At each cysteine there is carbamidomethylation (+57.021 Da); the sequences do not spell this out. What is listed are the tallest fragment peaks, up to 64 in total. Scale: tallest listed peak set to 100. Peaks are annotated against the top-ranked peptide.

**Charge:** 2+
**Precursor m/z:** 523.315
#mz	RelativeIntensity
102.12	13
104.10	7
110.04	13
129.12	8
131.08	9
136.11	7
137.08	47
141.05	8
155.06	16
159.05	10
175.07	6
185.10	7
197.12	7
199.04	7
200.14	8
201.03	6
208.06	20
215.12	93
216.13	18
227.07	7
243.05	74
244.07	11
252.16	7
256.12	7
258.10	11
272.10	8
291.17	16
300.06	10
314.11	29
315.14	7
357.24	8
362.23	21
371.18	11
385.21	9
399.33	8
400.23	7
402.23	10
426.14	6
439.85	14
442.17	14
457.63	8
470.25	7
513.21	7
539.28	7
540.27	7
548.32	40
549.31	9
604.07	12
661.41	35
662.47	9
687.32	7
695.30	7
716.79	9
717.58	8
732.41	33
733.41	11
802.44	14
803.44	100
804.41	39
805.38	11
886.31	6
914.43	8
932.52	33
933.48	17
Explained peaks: {"y1-H2O": 137.08, "y1": 155.06, "a2": 215.12, "b2": 243.05, "y2": 291.17, "b3": 314.11, "a4": 357.24, "y3": 362.23, "b4": 385.21, "y8++": 402.23, "a5": 470.25, "y5": 548.32, "y5 isotope": 549.31, "y6": 661.41, "y6 isotope": 662.47, "y7": 732.41, "y7 isotope": 733.41, "y8": 803.44, "y8 isotope": 804.41, "y9": 932.52, "y9 isotope": 933.48}
Likeliest peptide: LEAALGEAK[Label:13C(6)15N(2)]K[Label:13C(6)15N(2)] (very high)
Modifications: a heavy SILAC label on K9 and a heavy SILAC label on K10
Protein match: Prelamin-A/C (LMNA, P02545)
Position in protein: 172-181
Protein's organism: Homo sapiens
Neutral mass: 1044.615 Da
Order not shown by the fragments: G6-E7

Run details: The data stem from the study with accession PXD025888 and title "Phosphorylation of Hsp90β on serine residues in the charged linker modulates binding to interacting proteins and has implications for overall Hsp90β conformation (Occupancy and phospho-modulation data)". In terms of species, the sample is from Homo sapiens. Acquisition was done on Orbitrap Fusion. The fragment scans are low resolution (about ±0.5 m/z).